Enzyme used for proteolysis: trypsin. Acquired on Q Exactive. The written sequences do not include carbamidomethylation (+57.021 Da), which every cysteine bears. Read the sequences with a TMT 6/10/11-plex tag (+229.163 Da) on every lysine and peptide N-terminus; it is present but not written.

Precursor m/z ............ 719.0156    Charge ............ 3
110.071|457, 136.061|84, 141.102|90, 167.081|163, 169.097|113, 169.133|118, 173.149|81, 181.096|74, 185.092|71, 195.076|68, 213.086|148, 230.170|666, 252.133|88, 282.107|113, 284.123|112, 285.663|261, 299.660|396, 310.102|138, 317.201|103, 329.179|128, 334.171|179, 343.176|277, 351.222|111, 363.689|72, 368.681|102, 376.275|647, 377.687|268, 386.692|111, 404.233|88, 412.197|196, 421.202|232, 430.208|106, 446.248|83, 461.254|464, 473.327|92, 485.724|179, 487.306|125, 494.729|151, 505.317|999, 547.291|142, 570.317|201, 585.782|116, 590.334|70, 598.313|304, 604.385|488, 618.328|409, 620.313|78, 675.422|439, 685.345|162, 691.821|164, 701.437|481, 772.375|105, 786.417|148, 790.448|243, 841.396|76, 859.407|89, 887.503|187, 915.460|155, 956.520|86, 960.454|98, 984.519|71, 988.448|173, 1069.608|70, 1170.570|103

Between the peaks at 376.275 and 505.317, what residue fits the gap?
The gap equals 129.042 and corresponds to glutamate (E), which has a residue mass of 129.043.

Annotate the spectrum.
376.275 is y1 +K, 505.317 is y2 +E, 604.385 is y3 +V, 675.422 is y4 +A, 790.448 is y5 +D, 887.503 is y6 +P, 317.201 is b1 +S, 404.233 is b2 +S, 461.254 is b3 +G, 598.313 is b4 +H, 299.660 is b4(2+), 685.345 is b5 +S, 343.176 is b5(2+), 772.375 is b6 +S, 386.692 is b6(2+), 859.407 is b7 +S, 430.208 is b7(2+), 988.448 is b8 +E, 494.729 is b8(2+), 487.306 is y2-18, 956.520 is y7-98, 1069.608 is y8-98, 334.171 is b5-18(2+), 377.687 is b6-18(2+), 841.396 is b7-18, 421.202 is b7-18(2+), 485.724 is b8-18(2+), 585.782 is b10-98(2+), 691.821 is b12-98(2+), 570.317 is a4, 960.454 is a8, 185.092 is int(PD-28), 213.086 is int(PD), 284.123 is int(PDA), 110.071 is Imm-H, 230.170 is tag ion

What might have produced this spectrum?
SSGHSSSELS[Phospho]PDAVEK [0.99]

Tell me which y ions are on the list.
y1, y2, y3, y4, y5 and y6.

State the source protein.
Serine/arginine repetitive matrix protein 2 (SRRM2, Q9UQ35), residues 1378 to 1393.

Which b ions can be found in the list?
b1, b2, b3, b4, b5, b6, b7 and b8.

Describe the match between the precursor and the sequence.
Error +0.1 ppm vs. calculated m/z 719.0155.